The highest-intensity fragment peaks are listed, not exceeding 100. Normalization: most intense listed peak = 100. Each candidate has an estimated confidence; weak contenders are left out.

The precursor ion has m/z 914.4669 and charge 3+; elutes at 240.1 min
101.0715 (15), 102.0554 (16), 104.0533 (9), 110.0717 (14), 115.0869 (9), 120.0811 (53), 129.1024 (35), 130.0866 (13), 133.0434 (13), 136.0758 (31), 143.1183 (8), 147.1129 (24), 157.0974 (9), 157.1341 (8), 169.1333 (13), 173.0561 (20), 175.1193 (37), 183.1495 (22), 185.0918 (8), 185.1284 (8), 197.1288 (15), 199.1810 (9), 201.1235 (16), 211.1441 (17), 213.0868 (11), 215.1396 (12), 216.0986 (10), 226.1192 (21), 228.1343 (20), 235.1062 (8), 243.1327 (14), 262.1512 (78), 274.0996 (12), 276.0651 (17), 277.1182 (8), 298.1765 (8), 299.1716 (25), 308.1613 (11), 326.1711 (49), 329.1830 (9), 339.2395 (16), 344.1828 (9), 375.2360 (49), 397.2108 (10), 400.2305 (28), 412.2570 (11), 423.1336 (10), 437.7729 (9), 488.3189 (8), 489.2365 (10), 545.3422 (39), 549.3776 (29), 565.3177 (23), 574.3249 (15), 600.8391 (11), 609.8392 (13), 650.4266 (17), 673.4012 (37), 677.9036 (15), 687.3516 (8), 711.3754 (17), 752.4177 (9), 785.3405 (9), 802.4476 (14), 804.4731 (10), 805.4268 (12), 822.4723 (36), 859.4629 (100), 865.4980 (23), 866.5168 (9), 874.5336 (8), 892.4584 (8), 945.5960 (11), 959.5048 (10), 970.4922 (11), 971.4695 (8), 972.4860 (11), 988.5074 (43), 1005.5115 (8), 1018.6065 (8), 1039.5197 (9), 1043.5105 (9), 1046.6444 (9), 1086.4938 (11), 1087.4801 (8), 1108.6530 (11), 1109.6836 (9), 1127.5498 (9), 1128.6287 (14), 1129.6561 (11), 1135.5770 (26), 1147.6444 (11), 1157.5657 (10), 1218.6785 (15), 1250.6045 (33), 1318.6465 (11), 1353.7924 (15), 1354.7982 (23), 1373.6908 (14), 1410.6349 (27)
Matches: {"[Carbamyl]-ETPLKPIPVEALC[Carbamidomethyl]DFEGEQGLISR": "confident"}
PTMs: carbamylation on the N-terminus and carbamidomethylation on C13 | Molecular formula: C120H193N31O40S | Precursor error: +1.7 ppm | Species: Homo sapiens
Interpreted peaks: {"y1": 175.1193, "y2": 262.1512, "y3": 375.2360, "y4": 488.3189, "y5": 545.3422, "y6": 673.4012, "y7": 802.4476, "y8": 859.4629, "y9": 988.5074, "y10": 1135.5770, "y11": 1250.6045, "y12": 1410.6349, "b1": 173.0561, "b2": 274.0996, "b7": 822.4723, "b9": 1018.6065, "b10": 1147.6444, "b10++": 574.3249, "b11": 1218.6785, "b11++": 609.8392, "b17++": 970.4922, "b20++": 1127.5498, "y9-NH3": 971.4695, "b7-H2O": 804.4731, "b10-H2O++": 565.3177, "b11-H2O++": 600.8391, "int(AL-CO)": 157.1341, "int(PV-CO)": 169.1333, "int(PL-CO)": 183.1495, "int(AL)": 185.1284, "int(PV)": 197.1288, "int(IS)": 201.1235, "int(PL)": 211.1441, "int(C[Carbamidomethyl]D)": 276.0651, "int(FE)": 277.1182, "int(QGL)": 299.1716, "int(PVE-H2O)": 308.1613, "int(PVE)": 326.1711, "int(PLK)": 339.2395, "int(PVEA)": 397.2108, "int(QGLI)": 412.2570, "int(C[Carbamidomethyl]DF)": 423.1336, "int(PLKPI)": 549.3776, "immonium Q": 101.0715, "immonium E": 102.0554, "immonium F": 120.0811, "immonium C(cam)": 133.0434}

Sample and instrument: The sample was obtained from Homo sapiens. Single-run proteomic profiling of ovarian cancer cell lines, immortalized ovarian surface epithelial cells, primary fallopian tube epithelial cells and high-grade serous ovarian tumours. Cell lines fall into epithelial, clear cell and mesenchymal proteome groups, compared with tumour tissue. Sample conditions: material: cell line; strain: SNU119. Proteins were digested with trypsin. Acquired with HCD fragmentation.